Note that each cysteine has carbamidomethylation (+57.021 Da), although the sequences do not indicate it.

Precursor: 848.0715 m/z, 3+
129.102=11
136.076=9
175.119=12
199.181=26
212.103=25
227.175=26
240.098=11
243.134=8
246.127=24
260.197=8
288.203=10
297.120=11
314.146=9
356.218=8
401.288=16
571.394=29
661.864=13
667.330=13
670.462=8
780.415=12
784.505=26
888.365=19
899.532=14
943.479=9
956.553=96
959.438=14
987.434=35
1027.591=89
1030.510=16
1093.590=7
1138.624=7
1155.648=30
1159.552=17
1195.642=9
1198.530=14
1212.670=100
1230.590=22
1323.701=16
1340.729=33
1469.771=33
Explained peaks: none made
Candidate: unidentified
Precursor neutral mass: 2541.193 Da

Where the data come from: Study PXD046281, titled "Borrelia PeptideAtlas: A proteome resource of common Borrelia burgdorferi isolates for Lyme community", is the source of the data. Sample from Borreliella burgdorferi. Recorded for this sample: run type: fraction series; strain: B31-5A4; extract: total proteome, high pH reversed-phase fractionation; fraction: fraction 4.